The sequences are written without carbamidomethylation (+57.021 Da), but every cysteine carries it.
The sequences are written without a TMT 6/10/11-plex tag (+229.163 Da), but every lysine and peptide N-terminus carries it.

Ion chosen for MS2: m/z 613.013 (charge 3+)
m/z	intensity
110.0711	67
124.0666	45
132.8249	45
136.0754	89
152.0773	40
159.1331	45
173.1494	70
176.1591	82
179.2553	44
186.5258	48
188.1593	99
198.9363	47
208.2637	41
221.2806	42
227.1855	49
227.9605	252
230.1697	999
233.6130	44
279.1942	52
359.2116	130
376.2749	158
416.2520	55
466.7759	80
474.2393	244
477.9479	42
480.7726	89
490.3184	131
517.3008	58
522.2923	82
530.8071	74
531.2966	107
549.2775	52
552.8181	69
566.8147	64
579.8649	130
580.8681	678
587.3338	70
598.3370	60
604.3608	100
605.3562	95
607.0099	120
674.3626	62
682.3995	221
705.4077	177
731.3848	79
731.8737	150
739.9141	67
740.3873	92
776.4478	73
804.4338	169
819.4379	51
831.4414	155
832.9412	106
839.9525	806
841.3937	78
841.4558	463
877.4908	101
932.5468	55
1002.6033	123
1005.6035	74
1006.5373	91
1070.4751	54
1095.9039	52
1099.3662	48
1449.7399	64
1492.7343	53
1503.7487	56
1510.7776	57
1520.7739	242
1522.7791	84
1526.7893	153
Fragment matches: intact tag 230.1697, b1 359.2116, y1 376.2749, b3 2+ 416.2520, b2 474.2393, b4 2+ 480.7726, y2 490.3184, b5-H2O 2+ 522.2923, b5 2+ 531.2966, b6 2+ 566.8147, y3-NH3 587.3338, y3 604.3608, parent-H2O 3+ 607.0099, b8 2+ 674.3626, y8 2+ 682.3995, y4 705.4077, b9 2+ 731.3848, y9 2+ 739.9141, y5 776.4478, y6 877.4908, y7 1006.5373
Proposed sequence: EDKETATNNK
Probability correct: 99%
Theoretical neutral mass: 1836.0197 Da
Share of listed intensity explained: 36%
Cleavages seen: 9 of 9
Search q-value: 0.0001
From protein: Protein nemuri (nur, Q8IP68)
Residues: 86-95
Observed mass: 1836.017 Da

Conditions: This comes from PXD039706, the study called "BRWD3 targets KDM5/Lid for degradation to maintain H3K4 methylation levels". This one is from Drosophila melanogaster. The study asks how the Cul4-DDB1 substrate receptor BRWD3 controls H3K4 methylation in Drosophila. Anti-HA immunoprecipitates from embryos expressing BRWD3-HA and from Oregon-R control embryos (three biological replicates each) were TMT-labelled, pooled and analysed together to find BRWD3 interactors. Recorded for this sample: material: embryos; time: 18-24 h after egg laying; extract: anti-HA immunoprecipitation; mixed conditions: BRWD3-HA IP and Oregon-R control IP, 3 replicates each. Protease for the digest: trypsin. MS2 spectra: HCD, acquired on Orbitrap Fusion.